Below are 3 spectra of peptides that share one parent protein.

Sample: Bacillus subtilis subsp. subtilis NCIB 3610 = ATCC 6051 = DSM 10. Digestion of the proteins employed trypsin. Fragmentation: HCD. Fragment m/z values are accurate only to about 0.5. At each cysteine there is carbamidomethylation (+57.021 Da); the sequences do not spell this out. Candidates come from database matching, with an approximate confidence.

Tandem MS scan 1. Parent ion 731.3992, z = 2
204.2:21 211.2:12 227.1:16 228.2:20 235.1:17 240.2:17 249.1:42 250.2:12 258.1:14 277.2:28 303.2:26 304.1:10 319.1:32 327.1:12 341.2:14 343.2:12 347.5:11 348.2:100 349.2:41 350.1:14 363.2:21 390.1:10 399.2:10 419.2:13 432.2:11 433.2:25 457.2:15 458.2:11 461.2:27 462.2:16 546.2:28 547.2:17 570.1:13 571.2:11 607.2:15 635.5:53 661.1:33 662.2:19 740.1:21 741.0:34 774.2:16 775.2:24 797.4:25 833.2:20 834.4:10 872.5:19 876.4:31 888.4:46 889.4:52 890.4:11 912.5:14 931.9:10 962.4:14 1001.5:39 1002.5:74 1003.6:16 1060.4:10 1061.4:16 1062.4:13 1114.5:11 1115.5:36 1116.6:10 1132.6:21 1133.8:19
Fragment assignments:
mz,ion
348.2,b3
888.4,y8
1001.5,y9
661.1,y6
319.1,y3
546.2,y5
461.2,b4
433.2,a4
204.2,y2
774.2,y7
432.2,y4
1114.5,y10
Candidate sequences:
1. IAYLLNLDNIDGK [99%]

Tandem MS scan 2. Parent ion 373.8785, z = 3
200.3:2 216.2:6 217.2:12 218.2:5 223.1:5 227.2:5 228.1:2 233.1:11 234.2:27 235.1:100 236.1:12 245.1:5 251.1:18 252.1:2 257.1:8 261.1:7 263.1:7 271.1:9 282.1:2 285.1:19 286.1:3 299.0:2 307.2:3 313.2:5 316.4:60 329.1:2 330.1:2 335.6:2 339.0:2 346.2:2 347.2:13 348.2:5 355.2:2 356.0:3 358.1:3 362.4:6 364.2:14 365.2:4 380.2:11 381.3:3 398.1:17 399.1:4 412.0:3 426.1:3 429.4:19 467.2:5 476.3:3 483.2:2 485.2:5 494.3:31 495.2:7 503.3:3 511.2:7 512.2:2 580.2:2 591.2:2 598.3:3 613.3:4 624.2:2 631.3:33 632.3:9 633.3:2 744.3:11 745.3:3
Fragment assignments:
mz,ion
235.1,a2
316.4,y5++
631.3,y5
494.3,y4
234.2,y2
429.4,y7++
364.2,y6-NH3++ or y6-H2O++
347.2,y3
217.2,y2-NH3
744.3,y6
632.3,y5 isotope
495.2,y4 isotope
263.1,b2
745.3,y6 isotope
Candidate sequences:
1. DFLLHFLSK [99%]

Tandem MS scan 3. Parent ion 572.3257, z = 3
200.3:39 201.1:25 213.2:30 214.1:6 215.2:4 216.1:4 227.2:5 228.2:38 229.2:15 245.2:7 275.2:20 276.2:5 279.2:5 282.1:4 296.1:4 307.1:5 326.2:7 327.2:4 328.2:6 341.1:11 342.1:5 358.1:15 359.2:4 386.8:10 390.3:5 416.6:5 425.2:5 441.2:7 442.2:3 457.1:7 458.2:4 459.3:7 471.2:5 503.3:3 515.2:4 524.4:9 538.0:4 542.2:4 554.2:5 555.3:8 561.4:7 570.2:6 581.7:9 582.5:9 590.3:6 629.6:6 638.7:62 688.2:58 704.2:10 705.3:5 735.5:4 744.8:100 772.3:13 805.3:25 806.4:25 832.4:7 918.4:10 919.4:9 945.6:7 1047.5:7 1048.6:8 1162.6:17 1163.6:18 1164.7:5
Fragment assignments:
mz,ion
744.8,y13++
638.7,y11++
688.2,y12++
200.3,a2
228.2,b2
805.3,y7
275.2,y2
1162.6,y10
341.1,b3
918.4,y8
704.2,y6
581.7,y10++
524.4,y9++
1047.5,y9
590.3,y5
705.3,y6 isotope
503.3,y4
Candidate sequences:
1. NIIVLDEITNSLDKK [99%]

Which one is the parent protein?
Probable peptide export ATP-binding protein YydI (yydI, Q45593).

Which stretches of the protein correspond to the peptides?
DFLLHFLSK (78-86), IAYLLNLDNIDGK (96-108), NIIVLDEITNSLDKK (133-147).

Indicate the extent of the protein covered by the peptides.
18% (37 of 209 residues).